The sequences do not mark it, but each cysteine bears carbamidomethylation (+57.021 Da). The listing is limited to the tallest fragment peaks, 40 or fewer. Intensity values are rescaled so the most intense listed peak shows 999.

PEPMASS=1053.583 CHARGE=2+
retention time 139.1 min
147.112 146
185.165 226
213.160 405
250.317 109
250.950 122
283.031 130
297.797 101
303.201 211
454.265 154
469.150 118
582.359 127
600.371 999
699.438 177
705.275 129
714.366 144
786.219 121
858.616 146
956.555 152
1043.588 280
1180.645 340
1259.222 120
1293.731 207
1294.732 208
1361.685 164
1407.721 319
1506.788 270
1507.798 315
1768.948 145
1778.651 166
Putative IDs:
* VLVSAEDVLHSWAVPSLGVK (prob. 0.99)
Modified residues: none | Monoisotopic mass: 2105.1521 Da | Matched intensity: 75% | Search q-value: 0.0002 | Residues whose order the peaks leave open: V1-L2, V3-D7, W12-A13, P15-L17, G18-V19
Peak assignments: 147.112 (y1+), 185.165 (a2+), 213.160 (b2+), 303.201 (y3+), 454.265 (int(PSLGV)), 582.359 (y6-H2O+), 600.371 (y6+), 699.438 (y7+), 714.366 (b7+), 956.555 (y9+), 1043.588 (y10+), 1180.645 (y11+), 1293.731 (y12+), 1294.732 (y12+ M+1), 1407.721 (b13+), 1506.788 (b14+), 1507.798 (b14+ M+1)

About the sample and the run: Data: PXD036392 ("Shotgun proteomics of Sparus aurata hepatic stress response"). Source organism: Sparus aurata. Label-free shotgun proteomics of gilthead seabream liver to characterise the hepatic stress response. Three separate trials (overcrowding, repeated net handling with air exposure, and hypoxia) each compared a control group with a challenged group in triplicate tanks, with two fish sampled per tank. The peptides come from proteins digested with trypsin. Run on Q Exactive.